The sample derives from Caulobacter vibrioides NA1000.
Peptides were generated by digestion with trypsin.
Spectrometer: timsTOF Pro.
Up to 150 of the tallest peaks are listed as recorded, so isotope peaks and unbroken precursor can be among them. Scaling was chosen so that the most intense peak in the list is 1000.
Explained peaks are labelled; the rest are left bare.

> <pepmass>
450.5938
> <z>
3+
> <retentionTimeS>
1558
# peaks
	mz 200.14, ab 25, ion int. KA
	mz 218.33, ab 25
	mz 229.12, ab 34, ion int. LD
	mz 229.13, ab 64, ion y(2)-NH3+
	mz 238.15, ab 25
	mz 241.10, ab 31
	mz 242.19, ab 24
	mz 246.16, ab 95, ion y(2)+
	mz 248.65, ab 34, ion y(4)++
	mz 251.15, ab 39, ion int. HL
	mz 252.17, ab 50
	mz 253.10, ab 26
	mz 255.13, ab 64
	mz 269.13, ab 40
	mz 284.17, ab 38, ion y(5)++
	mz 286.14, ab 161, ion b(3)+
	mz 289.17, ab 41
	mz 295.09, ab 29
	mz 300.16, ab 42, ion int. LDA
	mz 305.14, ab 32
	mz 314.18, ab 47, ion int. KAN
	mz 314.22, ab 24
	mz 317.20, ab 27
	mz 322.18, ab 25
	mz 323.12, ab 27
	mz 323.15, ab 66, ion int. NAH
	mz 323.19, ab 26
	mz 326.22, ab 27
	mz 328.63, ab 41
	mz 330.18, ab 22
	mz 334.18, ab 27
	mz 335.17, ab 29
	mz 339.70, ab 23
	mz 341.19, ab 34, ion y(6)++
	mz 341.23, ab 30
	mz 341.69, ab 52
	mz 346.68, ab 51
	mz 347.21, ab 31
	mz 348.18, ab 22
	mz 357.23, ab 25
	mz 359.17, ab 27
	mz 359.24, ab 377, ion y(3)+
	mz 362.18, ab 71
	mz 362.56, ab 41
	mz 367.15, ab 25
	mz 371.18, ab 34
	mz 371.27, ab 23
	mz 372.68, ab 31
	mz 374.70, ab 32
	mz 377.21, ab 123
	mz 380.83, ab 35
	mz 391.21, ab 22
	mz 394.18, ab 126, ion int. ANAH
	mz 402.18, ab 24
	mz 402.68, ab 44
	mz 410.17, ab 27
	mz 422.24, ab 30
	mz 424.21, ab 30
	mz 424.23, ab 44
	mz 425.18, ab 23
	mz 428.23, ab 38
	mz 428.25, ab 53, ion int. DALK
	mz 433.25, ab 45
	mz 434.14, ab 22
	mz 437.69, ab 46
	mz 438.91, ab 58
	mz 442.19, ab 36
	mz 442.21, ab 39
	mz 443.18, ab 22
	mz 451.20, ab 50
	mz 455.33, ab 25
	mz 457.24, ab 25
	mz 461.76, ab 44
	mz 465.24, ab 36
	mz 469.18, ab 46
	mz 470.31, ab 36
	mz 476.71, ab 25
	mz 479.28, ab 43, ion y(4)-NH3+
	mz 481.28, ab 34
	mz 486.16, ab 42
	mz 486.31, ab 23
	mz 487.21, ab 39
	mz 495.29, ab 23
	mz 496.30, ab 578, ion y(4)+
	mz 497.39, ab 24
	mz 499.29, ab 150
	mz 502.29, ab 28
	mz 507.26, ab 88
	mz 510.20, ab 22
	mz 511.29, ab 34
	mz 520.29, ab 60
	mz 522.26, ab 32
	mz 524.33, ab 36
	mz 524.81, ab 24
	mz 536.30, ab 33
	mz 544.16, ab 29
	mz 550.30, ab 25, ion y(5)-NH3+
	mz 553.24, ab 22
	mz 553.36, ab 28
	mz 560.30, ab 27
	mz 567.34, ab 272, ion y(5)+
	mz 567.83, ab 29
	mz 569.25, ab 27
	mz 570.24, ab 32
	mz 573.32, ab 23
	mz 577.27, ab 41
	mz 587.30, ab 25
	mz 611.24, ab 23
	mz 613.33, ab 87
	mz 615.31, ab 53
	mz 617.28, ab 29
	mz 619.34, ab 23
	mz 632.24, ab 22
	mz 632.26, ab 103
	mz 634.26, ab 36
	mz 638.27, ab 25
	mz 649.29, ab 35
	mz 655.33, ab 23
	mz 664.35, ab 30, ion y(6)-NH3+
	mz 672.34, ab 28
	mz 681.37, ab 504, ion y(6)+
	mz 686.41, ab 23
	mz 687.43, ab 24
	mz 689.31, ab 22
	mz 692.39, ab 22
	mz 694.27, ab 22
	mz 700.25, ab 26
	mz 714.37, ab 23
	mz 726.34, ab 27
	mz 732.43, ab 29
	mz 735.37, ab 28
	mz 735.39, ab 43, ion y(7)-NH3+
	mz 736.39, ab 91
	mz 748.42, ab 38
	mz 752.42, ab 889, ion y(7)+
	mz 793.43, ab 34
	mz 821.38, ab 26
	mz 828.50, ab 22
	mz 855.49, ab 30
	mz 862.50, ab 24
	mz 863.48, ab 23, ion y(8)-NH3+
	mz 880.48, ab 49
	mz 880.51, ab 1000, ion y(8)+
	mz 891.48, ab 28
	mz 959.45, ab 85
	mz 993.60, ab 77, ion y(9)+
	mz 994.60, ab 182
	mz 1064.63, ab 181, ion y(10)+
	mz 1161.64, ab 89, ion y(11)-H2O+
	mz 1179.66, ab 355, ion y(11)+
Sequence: GLDALKANAHLAR [confident, 99%]
Calculated monoisotopic mass: 1348.7575 Da
Mass error: +1.5 ppm
Bond coverage: 10 of 12
Source protein: Alanine dehydrogenase (CCNA_03689, A0A0H3CC84)
Residues: 328-340
Order not shown by the fragments: G1-L2, A12-R13